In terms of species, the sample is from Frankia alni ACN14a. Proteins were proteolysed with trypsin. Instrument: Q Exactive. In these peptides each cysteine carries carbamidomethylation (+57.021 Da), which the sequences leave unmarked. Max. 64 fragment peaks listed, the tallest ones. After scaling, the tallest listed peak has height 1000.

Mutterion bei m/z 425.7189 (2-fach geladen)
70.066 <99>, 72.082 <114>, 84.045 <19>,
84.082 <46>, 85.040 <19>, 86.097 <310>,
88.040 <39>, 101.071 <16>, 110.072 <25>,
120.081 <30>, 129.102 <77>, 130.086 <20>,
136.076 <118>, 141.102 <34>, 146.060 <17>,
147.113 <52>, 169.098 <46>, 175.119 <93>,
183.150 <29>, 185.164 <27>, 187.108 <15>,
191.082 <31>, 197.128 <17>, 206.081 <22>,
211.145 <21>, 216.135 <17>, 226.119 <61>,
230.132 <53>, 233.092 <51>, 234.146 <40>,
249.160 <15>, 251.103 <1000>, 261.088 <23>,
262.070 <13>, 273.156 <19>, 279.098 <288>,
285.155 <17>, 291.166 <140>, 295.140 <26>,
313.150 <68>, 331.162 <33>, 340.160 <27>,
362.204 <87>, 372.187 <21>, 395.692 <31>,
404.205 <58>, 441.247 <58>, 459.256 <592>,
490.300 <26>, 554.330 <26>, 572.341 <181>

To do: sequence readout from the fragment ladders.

The precursor is at m/z 425.7189, its charge is 2+, and its neutral mass is 849.423 Da.

In the y series, reading runs from the C-terminus and begins at water plus a proton (19.018):
y1 147.113: +128.095 = K
y2 234.146: +87.033 = S
y3 291.166: +57.020 = G
y4 362.204: +71.038 = A
y5 459.256: +97.052 = P
y6 572.341: +113.085 = L/I
Spacing between the final y ion and MH+: 278.09 = a gap that could be D + Y, or F + M, or M + M(+15.99)

Sequence with mass gaps: {278.09}LPAGSK. Each L may be isoleucine.

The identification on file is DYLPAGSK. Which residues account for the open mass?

DY weighs 278.090, for the gap of 278.09.
The peptide's calculated mass is 849.423 Da.

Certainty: firm
What each peak is: immonium P at 70.07, immonium K-NH3 at 84.08, immonium L/I at 86.10, a1 at 88.04, y1-H2O at 129.10, y1-NH3 at 130.09, immonium Y at 136.08, int. PA-CO at 141.10, y1 at 147.11, int. PA at 169.10, int. LP-CO at 183.15, int. LP at 211.15, y2-H2O at 216.14, int. PAG at 226.12, y5 2+ at 230.13, y2 at 234.15, a2 at 251.10, b2-H2O at 261.09, y3-H2O at 273.16, b2 at 279.10, y3 at 291.17, int. PAGS at 313.15, y4 at 362.20, y5-H2O at 441.25, y5 at 459.26, y6-H2O at 554.33, y6 at 572.34